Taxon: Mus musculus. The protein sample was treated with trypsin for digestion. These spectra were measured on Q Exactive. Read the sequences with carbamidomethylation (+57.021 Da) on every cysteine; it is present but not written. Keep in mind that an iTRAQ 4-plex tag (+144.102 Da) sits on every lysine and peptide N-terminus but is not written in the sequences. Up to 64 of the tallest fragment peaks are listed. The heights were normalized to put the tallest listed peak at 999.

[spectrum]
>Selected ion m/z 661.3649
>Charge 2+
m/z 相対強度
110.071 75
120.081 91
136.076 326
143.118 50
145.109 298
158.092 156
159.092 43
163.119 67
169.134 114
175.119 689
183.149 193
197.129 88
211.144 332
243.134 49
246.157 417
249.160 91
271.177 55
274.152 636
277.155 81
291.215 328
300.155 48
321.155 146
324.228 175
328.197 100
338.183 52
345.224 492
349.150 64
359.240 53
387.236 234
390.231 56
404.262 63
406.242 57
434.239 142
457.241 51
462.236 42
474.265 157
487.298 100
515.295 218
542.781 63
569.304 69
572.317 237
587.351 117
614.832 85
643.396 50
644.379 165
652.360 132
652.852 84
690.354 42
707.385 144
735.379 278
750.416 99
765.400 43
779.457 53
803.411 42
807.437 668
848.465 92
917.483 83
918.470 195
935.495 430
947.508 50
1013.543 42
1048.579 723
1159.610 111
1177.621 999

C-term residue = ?
It is arginine (R).

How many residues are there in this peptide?
The peptide is 10 residues long.

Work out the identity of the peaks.
136.076 (imm(Y)), 145.109 (whole tag), 158.092 (y1-NH3), 175.119 (y1), 243.134 (internal IE), 246.157 (a1), 249.160 (internal YI-CO), 271.177 (y2-NH3), 274.152 (b1), 277.155 (internal YI), 300.155 (internal IEG), 328.197 (y3-NH3), 345.224 (y3), 349.150 (internal QGY), 359.240 (a2), 387.236 (b2), 457.241 (y4-NH3), 462.236 (internal LQGY), 474.265 (y4), 487.298 (a3), 515.295 (b3), 572.317 (b4), 587.351 (y5), 652.360 (prec-H2O²⁺), 652.852 (prec-NH3²⁺), 707.385 (a5), 735.379 (b5), 750.416 (y6), 807.437 (y7), 848.465 (b6), 917.483 (y8-H2O), 918.470 (y8-NH3), 935.495 (y8), 1048.579 (y9)

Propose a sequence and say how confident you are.
ELQGYIEGIR
Match probability: 99%
Lower-ranked matches: none

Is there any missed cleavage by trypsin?
None were missed.